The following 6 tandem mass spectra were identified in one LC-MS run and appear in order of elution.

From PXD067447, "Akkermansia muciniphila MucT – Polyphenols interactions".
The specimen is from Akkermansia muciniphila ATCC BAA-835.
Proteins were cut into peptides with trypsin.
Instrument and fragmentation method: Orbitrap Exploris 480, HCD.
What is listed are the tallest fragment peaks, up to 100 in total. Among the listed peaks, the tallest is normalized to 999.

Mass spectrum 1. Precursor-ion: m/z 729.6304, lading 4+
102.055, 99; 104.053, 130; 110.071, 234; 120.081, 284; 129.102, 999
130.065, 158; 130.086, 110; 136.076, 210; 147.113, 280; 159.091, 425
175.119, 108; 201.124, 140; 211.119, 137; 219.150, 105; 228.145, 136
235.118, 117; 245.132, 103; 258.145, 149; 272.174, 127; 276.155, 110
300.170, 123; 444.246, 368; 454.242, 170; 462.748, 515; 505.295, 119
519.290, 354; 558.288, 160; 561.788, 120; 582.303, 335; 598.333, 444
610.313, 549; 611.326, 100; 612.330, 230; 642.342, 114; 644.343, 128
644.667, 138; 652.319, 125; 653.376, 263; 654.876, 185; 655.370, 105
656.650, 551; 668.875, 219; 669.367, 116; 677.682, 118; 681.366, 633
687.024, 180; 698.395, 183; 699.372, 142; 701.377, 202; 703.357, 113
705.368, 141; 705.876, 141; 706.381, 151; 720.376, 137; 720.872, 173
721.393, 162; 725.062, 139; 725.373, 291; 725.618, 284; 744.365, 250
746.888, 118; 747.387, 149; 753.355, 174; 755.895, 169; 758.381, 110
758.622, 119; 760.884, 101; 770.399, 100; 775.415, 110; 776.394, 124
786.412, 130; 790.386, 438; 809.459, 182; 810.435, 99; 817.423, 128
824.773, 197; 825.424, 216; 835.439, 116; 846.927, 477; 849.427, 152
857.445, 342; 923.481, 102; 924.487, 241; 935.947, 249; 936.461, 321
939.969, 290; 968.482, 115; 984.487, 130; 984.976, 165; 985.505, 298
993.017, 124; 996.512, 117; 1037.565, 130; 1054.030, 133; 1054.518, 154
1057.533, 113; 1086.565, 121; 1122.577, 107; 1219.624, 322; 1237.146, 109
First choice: ARPEQVKDLWISSWPHQLWNPAEK
Posterior probability: 99%
Matched intensity: 60%
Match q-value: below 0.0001
Source protein: Exodeoxyribonuclease III Xth (Amuc_0958, B2UQQ5)
Annotated peaks: {"129.102": "y1-H2O", "681.366": "b6", "610.313": "y10++", "462.748": "b8++", "846.927": "y14++", "790.386": "y13++", "159.091": "Imm-W", "444.246": "y4", "519.290": "b9++", "857.445": "y7", "582.303": "b5", "1219.624": "y10", "985.505": "y8", "725.373": "parent-NH3++++", "939.969": "y15++", "725.618": "parent-NH3++++ 13C", "147.113": "y1", "653.376": "a6", "744.365": "y6", "924.487": "b8", "110.071": "Imm-H", "612.330": "b10++", "668.875": "b11++", "809.459": "b7", "687.024": "b17+++", "454.242": "b4", "755.895": "b13++", "558.288": "y5", "747.387": "b13-NH3++", "258.145": "y2-H2O", "201.124": "IS internal", "211.119": "b2-NH3", "228.145": "b2", "1054.030": "y17++", "1037.565": "b9", "644.343": "b16+++", "272.174": "LW-CO internal", "300.170": "LW internal", "1086.565": "b18++", "561.788": "y9++", "746.888": "b13-H2O++", "996.512": "y16++", "235.118": "PH internal", "968.482": "y8-NH3", "703.357": "y11++", "130.086": "y1-NH3", "276.155": "y2", "1122.577": "y9", "102.055": "Imm-E"}

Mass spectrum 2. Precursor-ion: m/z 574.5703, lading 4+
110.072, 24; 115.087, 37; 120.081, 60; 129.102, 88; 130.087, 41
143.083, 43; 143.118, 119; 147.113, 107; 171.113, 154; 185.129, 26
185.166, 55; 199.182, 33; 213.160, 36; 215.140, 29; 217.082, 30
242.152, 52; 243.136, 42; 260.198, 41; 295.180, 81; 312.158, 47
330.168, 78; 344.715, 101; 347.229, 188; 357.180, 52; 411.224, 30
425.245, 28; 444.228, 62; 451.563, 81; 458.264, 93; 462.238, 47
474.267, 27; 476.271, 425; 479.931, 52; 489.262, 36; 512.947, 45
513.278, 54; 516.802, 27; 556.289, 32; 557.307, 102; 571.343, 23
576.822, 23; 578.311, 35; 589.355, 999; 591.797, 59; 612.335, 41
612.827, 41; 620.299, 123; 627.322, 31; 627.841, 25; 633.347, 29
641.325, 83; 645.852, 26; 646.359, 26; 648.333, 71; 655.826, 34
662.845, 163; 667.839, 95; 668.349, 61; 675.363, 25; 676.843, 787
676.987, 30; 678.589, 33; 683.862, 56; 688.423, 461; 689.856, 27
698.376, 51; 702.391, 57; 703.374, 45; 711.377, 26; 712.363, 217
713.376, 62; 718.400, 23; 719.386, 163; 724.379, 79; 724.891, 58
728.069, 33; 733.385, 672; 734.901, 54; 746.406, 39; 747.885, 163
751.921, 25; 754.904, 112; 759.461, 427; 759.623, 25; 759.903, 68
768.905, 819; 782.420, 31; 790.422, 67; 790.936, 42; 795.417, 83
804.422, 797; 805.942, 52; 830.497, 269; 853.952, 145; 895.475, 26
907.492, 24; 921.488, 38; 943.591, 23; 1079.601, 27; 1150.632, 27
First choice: LGADTTKKHAEEALAAVLESIK
Posterior probability: 99%
Matched intensity: 72%
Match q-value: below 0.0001
Source protein: Histone family protein DNA-binding protein (Amuc_1896, B2UNJ4)
Annotated peaks: {"589.355": "y5", "768.905": "b15++", "804.422": "b16++", "676.843": "b13++", "733.385": "b14++", "688.423": "y6", "759.461": "y7", "476.271": "y4", "830.497": "y8", "347.229": "y3", "171.113": "b2", "853.952": "b17++", "143.118": "a2", "147.113": "y1", "344.715": "y6++", "667.839": "b13-H2O++", "458.264": "y4-H2O", "129.102": "y1-H2O", "641.325": "b12++", "795.417": "b16-H2O++", "295.180": "y5++", "451.563": "b13+++", "724.379": "b14-H2O++", "330.168": "LES internal", "759.903": "b15-H2O++", "185.166": "VL-CO internal", "357.180": "b4", "242.152": "b3", "143.083": "AA internal", "243.136": "LE internal", "260.198": "y2", "130.087": "y1-NH3", "115.087": "AA-CO internal", "213.160": "VL internal", "489.262": "b14+++", "728.069": "y21+++", "217.082": "DT internal", "215.140": "LE-CO internal", "185.129": "AL internal", "110.072": "Imm-H", "571.343": "y5-H2O"}

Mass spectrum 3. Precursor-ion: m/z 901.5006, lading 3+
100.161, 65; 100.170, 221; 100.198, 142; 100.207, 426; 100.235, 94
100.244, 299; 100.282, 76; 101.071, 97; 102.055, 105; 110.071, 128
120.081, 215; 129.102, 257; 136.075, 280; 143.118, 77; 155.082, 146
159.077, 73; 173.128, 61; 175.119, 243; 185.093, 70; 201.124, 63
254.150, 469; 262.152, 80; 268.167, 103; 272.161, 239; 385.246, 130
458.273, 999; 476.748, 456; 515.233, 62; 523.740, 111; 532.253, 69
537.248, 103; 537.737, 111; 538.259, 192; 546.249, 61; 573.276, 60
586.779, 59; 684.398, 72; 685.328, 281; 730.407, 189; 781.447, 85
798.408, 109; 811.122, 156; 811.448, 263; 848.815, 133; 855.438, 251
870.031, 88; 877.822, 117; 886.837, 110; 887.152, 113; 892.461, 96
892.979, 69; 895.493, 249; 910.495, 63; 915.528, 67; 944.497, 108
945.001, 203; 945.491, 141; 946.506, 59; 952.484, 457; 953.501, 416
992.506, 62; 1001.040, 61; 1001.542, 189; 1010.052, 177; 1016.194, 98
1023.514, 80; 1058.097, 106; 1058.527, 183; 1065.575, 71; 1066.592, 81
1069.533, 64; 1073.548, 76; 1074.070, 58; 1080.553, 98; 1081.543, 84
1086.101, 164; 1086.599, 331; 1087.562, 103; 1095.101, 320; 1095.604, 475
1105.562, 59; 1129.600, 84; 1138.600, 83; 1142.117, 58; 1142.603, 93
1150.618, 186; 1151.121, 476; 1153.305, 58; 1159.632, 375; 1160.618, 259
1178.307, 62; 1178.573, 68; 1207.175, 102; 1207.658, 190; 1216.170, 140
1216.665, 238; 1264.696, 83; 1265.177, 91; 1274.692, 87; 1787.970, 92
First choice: ASIIEGLISQEYIVRDGRELLATR
Posterior probability: 99%
Matched intensity: 51%
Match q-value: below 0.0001
Source protein: DNA topoisomerase (Amuc_0898, B2UQJ6)
Annotated peaks: {"458.273": "y8++", "1151.121": "y20-NH3++", "1095.604": "y19++ 13C", "254.150": "b3-H2O", "953.501": "y16++", "1159.632": "y20++", "1086.599": "y19-NH3++", "1095.101": "y19++", "136.075": "Imm-Y", "895.493": "parent-H2O+++", "175.119": "y1", "272.161": "b3", "1216.665": "y21++ 13C", "945.001": "y16-NH3++", "1207.658": "y21-NH3++", "1001.542": "y17-NH3++", "1150.618": "y20-H2O++", "1010.052": "y17++", "1086.101": "y19-H2O++", "811.122": "y21+++", "1216.170": "y21++", "848.815": "y22+++", "385.246": "b4", "877.822": "y23+++", "944.497": "y16-H2O++", "1058.097": "y18-NH3++", "102.055": "Imm-E", "1207.175": "y21-H2O++", "101.071": "Imm-Q", "1787.970": "b16", "781.447": "y13++", "1264.696": "b23++", "1066.592": "y18++", "159.077": "b2", "684.398": "b7", "1065.575": "b19++", "915.528": "y8", "201.124": "SI internal", "1001.040": "b18++", "173.128": "SI-CO internal"}

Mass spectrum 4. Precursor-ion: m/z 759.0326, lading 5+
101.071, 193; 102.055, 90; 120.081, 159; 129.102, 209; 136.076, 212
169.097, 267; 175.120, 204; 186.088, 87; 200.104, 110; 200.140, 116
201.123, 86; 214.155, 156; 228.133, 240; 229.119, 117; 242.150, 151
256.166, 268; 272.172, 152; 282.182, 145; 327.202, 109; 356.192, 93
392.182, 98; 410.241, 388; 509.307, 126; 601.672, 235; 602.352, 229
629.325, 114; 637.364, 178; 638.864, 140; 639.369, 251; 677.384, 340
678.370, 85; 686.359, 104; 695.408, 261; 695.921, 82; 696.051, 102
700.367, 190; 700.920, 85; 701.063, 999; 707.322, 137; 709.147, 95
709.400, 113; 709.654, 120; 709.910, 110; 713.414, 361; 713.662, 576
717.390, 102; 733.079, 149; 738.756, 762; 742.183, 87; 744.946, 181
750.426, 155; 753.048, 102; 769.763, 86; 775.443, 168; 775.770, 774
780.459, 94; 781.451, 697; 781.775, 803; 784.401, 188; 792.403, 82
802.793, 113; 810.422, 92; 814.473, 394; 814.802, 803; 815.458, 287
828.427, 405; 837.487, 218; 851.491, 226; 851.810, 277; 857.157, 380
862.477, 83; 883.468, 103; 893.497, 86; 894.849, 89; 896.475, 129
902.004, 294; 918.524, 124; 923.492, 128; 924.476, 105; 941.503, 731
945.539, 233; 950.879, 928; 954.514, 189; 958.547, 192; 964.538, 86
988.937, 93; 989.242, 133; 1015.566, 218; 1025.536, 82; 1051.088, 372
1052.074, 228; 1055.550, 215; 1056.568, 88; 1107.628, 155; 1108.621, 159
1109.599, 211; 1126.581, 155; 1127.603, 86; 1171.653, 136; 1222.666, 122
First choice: AALASSQAQIPAIQVQIANLENAVSVLAGRAPGHIRR
Posterior probability: 99%
Matched intensity: 61%
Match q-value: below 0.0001
Source protein: RND efflux system, outer membrane lipoprotein, NodT family (Amuc_2043, B2UP82)
Annotated peaks: {"701.063": "y20+++", "950.879": "y27+++", "814.802": "y23+++ 13C", "738.756": "y21+++", "941.503": "b10", "781.451": "y22+++", "828.427": "b9", "814.473": "y23+++", "410.241": "AQIP internal", "857.157": "y24+++", "1051.088": "y20++", "677.384": "y19+++", "902.004": "y17++", "256.166": "b3", "169.097": "PA internal", "695.408": "y13++", "639.369": "y18+++", "228.133": "QV internal", "601.672": "y17+++", "945.539": "y8-NH3", "602.352": "y11++", "1015.566": "y19++", "837.487": "y16++", "1109.599": "b12", "175.120": "y1", "101.071": "Imm-Q", "958.547": "y18++", "700.367": "b8", "744.946": "y14++", "637.364": "PAIQVQ internal", "214.155": "QI-CO internal", "1107.628": "y21++", "242.150": "QI internal", "282.182": "IPA internal", "1171.653": "y22++", "923.492": "b10-H2O", "509.307": "PAIQV internal", "918.524": "y26+++", "1222.666": "b13", "200.140": "QV-CO internal", "629.325": "b7", "200.104": "QA internal", "327.202": "b4", "924.476": "b10-NH3", "780.459": "y15++", "356.192": "QVQ internal", "810.422": "b9-H2O", "102.055": "Imm-E", "894.849": "y25+++", "186.088": "AN internal", "893.497": "y17-NH3++"}

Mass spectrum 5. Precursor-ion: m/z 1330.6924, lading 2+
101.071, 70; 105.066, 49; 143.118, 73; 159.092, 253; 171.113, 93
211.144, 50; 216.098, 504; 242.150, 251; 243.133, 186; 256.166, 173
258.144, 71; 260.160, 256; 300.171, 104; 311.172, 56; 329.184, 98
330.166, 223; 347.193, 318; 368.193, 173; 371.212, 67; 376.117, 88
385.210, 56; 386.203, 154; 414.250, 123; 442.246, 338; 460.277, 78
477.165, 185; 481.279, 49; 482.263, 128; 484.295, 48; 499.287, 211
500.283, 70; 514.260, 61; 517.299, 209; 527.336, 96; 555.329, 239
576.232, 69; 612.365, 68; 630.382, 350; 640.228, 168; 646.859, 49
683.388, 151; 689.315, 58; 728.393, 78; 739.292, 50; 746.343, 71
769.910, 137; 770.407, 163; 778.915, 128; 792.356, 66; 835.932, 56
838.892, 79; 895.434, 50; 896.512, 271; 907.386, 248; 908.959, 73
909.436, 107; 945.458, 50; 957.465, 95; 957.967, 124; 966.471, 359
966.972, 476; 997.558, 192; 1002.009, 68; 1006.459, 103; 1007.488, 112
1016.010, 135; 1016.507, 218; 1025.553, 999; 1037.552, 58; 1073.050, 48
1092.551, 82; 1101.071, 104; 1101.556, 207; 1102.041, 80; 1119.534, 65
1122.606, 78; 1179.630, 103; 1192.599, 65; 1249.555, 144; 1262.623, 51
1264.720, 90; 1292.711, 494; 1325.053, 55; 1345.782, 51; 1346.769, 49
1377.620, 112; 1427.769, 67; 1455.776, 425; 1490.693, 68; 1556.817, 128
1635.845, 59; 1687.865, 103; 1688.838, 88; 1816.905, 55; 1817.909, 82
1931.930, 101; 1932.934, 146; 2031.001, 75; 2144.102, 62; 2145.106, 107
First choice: AALWLQGREPGLYTMEDVLGLSQL
Posterior probability: 99%
Matched intensity: 78%
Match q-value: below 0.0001
Source protein: 4-hydroxy-tetrahydrodipicolinate reductase (dapB, B2UMF1)
Annotated peaks: {"1025.553": "b9", "216.098": "SQ internal", "1292.711": "b12", "966.972": "b17++ 13C", "1455.776": "b13", "966.471": "b17++", "630.382": "y6", "442.246": "b4", "347.193": "y3", "896.512": "b8", "260.160": "y2", "159.092": "Imm-W", "242.150": "y2-H2O", "555.329": "b5", "330.166": "y3-NH3", "1016.507": "b18++ 13C", "499.287": "y5-H2O", "517.299": "y5", "1101.556": "y20-NH3++", "997.558": "a9", "243.133": "y2-NH3", "477.165": "TMED internal", "256.166": "b3", "770.407": "b14-NH3++", "386.203": "GLSQ internal", "683.388": "b6", "1932.934": "b17 13C", "769.910": "b14-H2O++", "1016.010": "b18++", "778.915": "b14++", "1556.817": "b14", "957.967": "b17-H2O++ 13C", "414.250": "a4", "1007.488": "b18-NH3++", "2145.106": "b19 13C", "300.171": "LW internal", "1179.630": "b11", "1687.865": "b15", "1931.930": "b17", "329.184": "y3-H2O", "527.336": "a5", "957.465": "b17-H2O++", "171.113": "GL internal", "1264.720": "a12", "376.117": "MED internal", "1817.909": "b16 13C", "1092.551": "b20-NH3++", "460.277": "y4", "728.393": "b13++", "1122.606": "b10", "2031.001": "b18", "908.959": "b16++", "143.118": "GL-CO internal", "258.144": "GLS internal", "101.071": "Imm-Q", "1192.599": "b22-NH3++", "2144.102": "b19", "1635.845": "y15", "385.210": "DVLG internal", "1816.905": "b16", "646.859": "b12++", "484.295": "ALWL internal"}

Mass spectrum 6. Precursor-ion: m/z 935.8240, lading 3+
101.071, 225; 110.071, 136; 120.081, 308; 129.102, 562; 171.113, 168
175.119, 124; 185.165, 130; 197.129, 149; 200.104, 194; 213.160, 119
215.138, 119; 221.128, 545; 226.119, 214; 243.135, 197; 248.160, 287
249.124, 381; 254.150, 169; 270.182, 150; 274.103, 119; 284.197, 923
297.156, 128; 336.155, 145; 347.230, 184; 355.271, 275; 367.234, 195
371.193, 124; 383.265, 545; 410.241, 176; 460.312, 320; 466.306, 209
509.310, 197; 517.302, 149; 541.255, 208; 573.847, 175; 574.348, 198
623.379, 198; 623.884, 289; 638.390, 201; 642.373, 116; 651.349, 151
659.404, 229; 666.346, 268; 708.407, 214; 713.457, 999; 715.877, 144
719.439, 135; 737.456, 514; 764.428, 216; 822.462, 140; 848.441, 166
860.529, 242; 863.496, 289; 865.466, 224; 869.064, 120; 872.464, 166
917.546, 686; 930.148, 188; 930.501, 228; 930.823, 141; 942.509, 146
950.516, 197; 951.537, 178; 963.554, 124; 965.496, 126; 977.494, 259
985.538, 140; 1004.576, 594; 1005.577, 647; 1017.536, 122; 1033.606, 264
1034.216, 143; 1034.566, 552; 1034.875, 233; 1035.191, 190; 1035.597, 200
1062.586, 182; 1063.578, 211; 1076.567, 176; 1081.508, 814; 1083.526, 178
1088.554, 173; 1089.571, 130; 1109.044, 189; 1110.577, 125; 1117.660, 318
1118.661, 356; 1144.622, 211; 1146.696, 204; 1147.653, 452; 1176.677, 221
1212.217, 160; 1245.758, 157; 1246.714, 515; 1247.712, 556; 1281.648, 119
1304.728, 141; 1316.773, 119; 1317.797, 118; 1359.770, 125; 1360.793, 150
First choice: RVAAMLTELCKDVEVAVEDISKETR
Posterior probability: 90%
Matched intensity: 10%
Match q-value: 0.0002
Source protein: Transcriptional regulator, MarR family with acetyltransferase activity (Amuc_0834, B2UQD2)
Annotated peaks: {"120.081": "b2-NH3++", "666.346": "b12++", "977.494": "y8", "865.466": "b16++", "930.148": "parent-NH3+++", "1076.567": "y9", "1088.554": "b10", "848.441": "y7", "872.464": "b8", "715.877": "b13++", "985.538": "b9", "175.119": "y1", "642.373": "b6"}
Probable second peptide in the scan: LGIVPGTVPQALVAQLELSGFPGVLVTK, 3+, precursor 935.22. Ions: b2 171.113, y2 248.160, b3 284.197, y3 347.230, b4 383.265, y4 460.312, b7 638.390, y7 713.457, b8 737.456, y9 917.546, y10 1004.576, b11 1033.606, y11 1117.660, b13 1245.758